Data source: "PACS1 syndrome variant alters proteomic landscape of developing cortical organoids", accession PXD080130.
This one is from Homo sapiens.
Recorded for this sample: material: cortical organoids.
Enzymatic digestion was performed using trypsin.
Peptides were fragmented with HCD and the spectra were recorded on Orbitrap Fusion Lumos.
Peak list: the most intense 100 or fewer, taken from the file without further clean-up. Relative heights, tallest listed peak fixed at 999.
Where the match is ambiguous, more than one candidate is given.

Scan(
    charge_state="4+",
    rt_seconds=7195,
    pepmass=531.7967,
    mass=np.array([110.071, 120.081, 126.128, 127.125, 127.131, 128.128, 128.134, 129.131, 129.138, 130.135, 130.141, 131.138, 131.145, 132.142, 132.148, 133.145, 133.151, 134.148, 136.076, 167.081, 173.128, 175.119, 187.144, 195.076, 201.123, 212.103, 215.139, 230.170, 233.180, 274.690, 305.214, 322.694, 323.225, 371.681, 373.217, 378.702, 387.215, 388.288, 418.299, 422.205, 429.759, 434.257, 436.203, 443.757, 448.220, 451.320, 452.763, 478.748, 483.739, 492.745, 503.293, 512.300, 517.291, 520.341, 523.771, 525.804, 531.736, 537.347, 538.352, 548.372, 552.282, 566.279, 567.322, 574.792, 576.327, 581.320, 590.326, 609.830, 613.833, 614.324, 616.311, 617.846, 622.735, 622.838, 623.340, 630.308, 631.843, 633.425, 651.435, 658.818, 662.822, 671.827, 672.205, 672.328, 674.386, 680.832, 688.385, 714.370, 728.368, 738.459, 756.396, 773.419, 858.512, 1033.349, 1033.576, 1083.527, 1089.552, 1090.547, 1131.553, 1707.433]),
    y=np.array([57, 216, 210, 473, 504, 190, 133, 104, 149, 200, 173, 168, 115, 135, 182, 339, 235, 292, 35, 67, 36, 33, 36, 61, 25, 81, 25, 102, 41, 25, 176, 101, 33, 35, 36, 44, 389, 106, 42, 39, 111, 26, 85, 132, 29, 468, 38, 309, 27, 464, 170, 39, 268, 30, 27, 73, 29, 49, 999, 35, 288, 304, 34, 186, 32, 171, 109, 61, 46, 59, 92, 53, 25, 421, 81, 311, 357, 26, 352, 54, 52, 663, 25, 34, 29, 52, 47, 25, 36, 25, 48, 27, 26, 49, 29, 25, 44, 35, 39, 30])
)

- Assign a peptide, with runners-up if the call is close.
  (tmtpro)-RNS(ph)ELFQTLISK(tmtpro), probability 0.99

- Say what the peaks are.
    538.352 y2
  671.827 b8-H2O++
  127.131 tag reporter
  127.125 tag reporter
  451.320 y1
  492.745 b5++
  387.215 b4-H3PO4++
  631.843 b8-H3PO4++
  651.435 y3
  133.145 tag reporter
  630.308 b7++
  566.279 b6++
  134.148 tag reporter
  517.291 b6-H3PO4++
  133.151 tag reporter
  120.081 F immonium
  126.128 tag reporter
  130.135 tag reporter
  128.128 tag reporter
  132.148 tag reporter
  305.214 tag ion
  130.141 tag reporter
  581.320 b7-H3PO4++
  131.138 tag reporter
  129.138 tag reporter
  132.142 tag reporter
  128.134 tag reporter
  443.757 b5-H3PO4++
  131.145 tag reporter
  129.131 tag reporter
  322.694 b3-H3PO4++
  436.203 b4++
  680.832 b8++
  688.385 b9-H3PO4++
  1131.553 b6
  187.144 int TL-CO
  173.128 int IS-CO
  728.368 b9-H2O++
  371.681 b3++
  672.328 b8-H2O++ isotope
  520.341 y2-H2O
  1033.576 b6-H3PO4
  483.739 b5-H2O++
  773.419 b4-H3PO4
  633.425 y3-H2O
  215.139 int TL
  201.123 int IS

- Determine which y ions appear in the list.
  y1, y2 and y3.

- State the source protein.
  BTB/POZ domain-containing protein KCTD8 (KCTD8, Q6ZWB6), residues 408 to 419.